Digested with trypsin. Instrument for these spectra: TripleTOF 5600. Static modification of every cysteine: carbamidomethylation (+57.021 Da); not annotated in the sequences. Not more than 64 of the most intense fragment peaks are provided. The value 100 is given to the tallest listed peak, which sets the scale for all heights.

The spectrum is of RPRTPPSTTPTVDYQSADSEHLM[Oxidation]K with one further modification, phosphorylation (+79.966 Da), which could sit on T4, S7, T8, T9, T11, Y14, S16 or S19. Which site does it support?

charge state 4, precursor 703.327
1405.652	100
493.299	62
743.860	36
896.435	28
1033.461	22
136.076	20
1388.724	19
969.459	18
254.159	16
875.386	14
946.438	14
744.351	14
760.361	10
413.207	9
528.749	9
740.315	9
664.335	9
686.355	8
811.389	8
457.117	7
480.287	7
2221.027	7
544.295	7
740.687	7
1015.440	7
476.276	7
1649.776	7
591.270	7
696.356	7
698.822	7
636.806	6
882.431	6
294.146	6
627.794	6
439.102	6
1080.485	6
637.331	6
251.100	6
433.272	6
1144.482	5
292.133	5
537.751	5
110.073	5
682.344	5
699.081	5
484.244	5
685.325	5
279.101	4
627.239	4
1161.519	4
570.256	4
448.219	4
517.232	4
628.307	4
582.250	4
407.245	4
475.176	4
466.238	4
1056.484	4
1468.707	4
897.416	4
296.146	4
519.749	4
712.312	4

T4 bears the modification, and the peptide is RPRT[Phospho]PPSTTPTVDYQSADSEHLM[Oxidation]K. T4, not S7, is consistent with b4++ at 296.146, b4 at 591.270 and y20+++ at 740.687. Agreement with b4++ at 296.146, b4 at 591.270 and y20+++ at 740.687 is found for T4 but not for T8. A modification at T4 accounts for b4++ at 296.146, b4 at 591.270 and y20+++ at 740.687, whereas one at T9 does not.

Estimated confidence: 0.95
Interpreted peaks: 493.299 = b4-H3PO4, 743.860 = b13++, 1033.461 = y9, 136.076 = immonium Y, 1388.724 = b13-H3PO4, 969.459 = y9-CH4SO, 254.159 = b2, 875.386 = y7, 946.438 = y8, 760.361 = y6, 528.749 = b9-H2O++, 686.355 = b12++, 811.389 = y7-CH4SO, 544.295 = y4, 740.687 = y20+++, 1015.440 = y9-H2O, 1649.776 = b14, 591.270 = b4, 698.822 = prec-H2O++++, 636.806 = b11++, 882.431 = y8-CH4SO, 294.146 = y2, 627.794 = b11-H2O++, 1144.482 = y10-NH3, 537.751 = b9++, 110.073 = immonium H, 699.081 = prec-NH3++++, 1161.519 = y10, 517.232 = y9++, 628.307 = b11-NH3++, 1056.484 = b9-H2O, 1468.707 = b13-H2O, 296.146 = b4++